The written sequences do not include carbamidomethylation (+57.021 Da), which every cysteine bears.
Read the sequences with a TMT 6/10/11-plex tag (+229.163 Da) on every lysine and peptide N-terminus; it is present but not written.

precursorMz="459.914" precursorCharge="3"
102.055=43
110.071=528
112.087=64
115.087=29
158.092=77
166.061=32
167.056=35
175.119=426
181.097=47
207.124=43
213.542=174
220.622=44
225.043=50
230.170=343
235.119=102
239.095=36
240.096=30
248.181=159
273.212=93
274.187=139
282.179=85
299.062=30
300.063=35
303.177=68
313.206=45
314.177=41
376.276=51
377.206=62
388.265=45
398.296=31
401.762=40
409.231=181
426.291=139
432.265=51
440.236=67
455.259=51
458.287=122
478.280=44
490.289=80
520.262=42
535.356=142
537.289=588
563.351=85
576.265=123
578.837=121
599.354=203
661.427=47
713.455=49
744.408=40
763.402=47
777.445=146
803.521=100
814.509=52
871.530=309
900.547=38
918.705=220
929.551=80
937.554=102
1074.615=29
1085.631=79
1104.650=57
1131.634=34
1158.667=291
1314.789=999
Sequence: M[Oxidation]LHVDPHQR
Reliability: 99%
Matched intensity: 39%; Bonds covered: 7 of 8; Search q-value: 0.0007; Residues whose order the peaks leave open: V4-D5
Peak annotations: 537.289: y4, 110.071: H immonium, 175.119: y1, 230.170: tag ion, 599.354: a3, 777.445: b5-CH4SO, 426.291: b2-CH4SO, 563.351: b3-CH4SO, 490.289: b2, 158.092: y1-NH3, 303.177: y2, 440.236: y3, 112.087: R-NH3 immonium, 377.206: b1, 220.622: y3(2+), 520.262: y4-NH3, 314.177: b3(2+)

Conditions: Source organism: Homo sapiens. Experimental condition: material: esophageal biopsy; multiplexed: Barrett's esophagus, paired adjacent normal and non-Barrett's control biopsies. Digestion of the proteins employed trypsin. The instrument in this experiment was Q Exactive HF-X. Charge deconvolution was applied to those fragments whose charge was readable.